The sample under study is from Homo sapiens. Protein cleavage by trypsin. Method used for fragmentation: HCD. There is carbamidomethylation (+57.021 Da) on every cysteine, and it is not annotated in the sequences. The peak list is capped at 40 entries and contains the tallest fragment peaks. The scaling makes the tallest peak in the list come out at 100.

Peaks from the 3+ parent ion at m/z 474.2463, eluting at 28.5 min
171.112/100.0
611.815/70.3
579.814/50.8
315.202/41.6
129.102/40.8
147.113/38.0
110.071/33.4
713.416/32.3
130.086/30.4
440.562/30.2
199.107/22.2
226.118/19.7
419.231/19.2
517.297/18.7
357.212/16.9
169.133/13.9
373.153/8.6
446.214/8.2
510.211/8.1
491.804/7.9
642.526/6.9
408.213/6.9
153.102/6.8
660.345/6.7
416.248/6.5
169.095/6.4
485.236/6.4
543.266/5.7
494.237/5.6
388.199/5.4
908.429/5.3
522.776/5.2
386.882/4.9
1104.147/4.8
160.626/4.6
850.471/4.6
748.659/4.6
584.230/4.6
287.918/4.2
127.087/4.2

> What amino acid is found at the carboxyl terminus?
K = lysine.

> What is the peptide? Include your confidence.
TPPQM[Oxidation]HPVTTPAK
Confidence in the match: confident, 99%

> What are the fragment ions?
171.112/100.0 a2
611.815/70.3 y11^2+
579.814/50.8 y11-64^2+
315.202/41.6 y3
129.102/40.8 y1-18
147.113/38.0 y1
110.071/33.4 Imm-H
713.416/32.3 y7
130.086/30.4 y1-17
440.562/30.2 y12^3+
199.107/22.2 b2
226.118/19.7 int. PQ
419.231/19.2 unassigned
517.297/18.7 y5
357.212/16.9 y7^2+
169.133/13.9 unassigned
373.153/8.6 int. PQM[Oxidation]
446.214/8.2 unassigned
510.211/8.1 int. PQM[Oxidation]H
491.804/7.9 unassigned
642.526/6.9 unassigned
408.213/6.9 y11^3+
153.102/6.8 unassigned
660.345/6.7 y12^2+
416.248/6.5 y4
169.095/6.4 int. PA
485.236/6.4 unassigned
543.266/5.7 unassigned
494.237/5.6 b9-18^2+
388.199/5.4 unassigned
908.429/5.3 unassigned
522.776/5.2 unassigned
386.882/4.9 unassigned
1104.147/4.8 unassigned
160.626/4.6 unassigned
850.471/4.6 y8
748.659/4.6 unassigned
584.230/4.6 unassigned
287.918/4.2 unassigned
127.087/4.2 unassigned